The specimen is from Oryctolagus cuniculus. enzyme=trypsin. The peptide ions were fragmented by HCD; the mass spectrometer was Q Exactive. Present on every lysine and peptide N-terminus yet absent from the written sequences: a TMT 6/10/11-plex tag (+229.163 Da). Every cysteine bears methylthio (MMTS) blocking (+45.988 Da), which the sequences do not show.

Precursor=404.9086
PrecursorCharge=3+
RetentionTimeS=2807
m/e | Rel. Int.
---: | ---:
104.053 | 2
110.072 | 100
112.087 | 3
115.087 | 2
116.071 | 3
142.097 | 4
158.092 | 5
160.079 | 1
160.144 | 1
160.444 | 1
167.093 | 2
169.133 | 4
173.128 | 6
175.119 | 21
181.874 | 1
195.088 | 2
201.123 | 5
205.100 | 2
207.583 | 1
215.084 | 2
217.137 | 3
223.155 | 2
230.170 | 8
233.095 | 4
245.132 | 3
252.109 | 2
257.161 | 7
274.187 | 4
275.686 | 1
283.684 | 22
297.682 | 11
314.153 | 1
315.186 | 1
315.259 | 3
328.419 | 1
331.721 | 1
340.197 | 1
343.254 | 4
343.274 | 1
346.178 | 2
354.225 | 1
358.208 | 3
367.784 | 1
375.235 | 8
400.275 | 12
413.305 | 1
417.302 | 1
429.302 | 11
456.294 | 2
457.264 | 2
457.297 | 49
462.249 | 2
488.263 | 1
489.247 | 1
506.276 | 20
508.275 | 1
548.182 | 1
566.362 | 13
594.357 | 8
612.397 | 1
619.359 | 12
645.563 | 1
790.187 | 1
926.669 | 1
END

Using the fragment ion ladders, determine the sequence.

Neutral precursor mass: 1211.704 Da, from m/z 404.9086 at charge 3+.

Take water plus a proton (19.018) as the start and read the y series from the C-terminus:
y1 175.119: +156.101 = R
y2 274.187: +99.068 = V
y3 375.235: +101.048 = T
y4 506.276: +131.041 = M
y5 619.359: +113.083 = L/I
Gap from the last y ion to MH+: 593.35 = an unassigned stretch

b series read N-terminus first; origin at a proton (1.007):
b1 343.254: +342.247 = L/I with the terminal +229.16
b2 400.275: +57.021 = G
b3 457.297: +57.022 = G
b4 594.357: +137.060 = H

It matches LGGHLMTVR, which is 1211.701 Da by calculation. Note that the steps do not separate L from I.

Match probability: 99%
Ions assigned:
imm M: 104.05
imm H: 110.07
imm R-NH3: 112.09
y1-NH3: 158.09
int GH-CO: 167.09
int TV-CO: 173.13
y1: 175.12
int GH: 195.09
int TV: 201.12
int MT-CO: 205.10
int MT-H2O: 215.08
int LM-CO: 217.14
whole tag: 230.17
int MT: 233.10
int LM: 245.13
int GGH: 252.11
y2-NH3: 257.16
y2: 274.19
b4(2+): 297.68
a1: 315.26
b1: 343.25
int LMT: 346.18
b5(2+): 354.23
y3-NH3: 358.21
y3: 375.24
b2: 400.28
a3: 429.30
b3: 457.30
y4-H2O: 488.26
y4-NH3: 489.25
y4: 506.28
a4: 566.36
b4: 594.36
y5: 619.36